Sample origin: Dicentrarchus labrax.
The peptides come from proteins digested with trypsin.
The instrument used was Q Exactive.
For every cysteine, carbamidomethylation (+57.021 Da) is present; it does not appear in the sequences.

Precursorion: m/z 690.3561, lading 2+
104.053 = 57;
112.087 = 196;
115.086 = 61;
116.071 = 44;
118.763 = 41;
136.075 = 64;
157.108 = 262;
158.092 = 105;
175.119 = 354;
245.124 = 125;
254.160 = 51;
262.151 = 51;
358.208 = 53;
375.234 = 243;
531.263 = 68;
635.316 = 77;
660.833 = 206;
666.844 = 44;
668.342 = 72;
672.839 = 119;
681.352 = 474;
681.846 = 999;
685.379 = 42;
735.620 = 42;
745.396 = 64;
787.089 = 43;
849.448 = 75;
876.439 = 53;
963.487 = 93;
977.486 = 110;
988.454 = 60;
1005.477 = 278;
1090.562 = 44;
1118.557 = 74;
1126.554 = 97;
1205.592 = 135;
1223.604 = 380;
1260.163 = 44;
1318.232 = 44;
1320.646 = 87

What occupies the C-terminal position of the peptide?
Residue: arginine (R).

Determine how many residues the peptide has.
Number of residues: 11.

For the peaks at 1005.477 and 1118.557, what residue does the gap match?
Here the gap is 113.080, a match for leucine or isoleucine (L/I) with its residue mass of 113.084.

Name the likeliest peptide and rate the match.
{"RPYNTLMELSR": "99%"}

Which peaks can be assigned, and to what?
mz,ion
175.119,y1
262.151,y2
375.234,y3
635.316,y5
849.448,y7
963.487,y8
1126.554,y9
1223.604,y10
254.160,b2
531.263,b4
745.396,b6
876.439,b7
1005.477,b8
1118.557,b9
1205.592,b10
157.108,y1-H2O
158.092,y1-NH3
245.124,y2-NH3
358.208,y3-NH3
988.454,b8-NH3
977.486,a8
1090.562,a9
681.352,prec-H2O^2
681.846,prec-NH3^2
104.053,imm(M)
112.087,imm(R-NH3)
136.075,imm(Y)

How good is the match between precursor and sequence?
By calculation the m/z is 690.3586, which means an error of -3.7 ppm.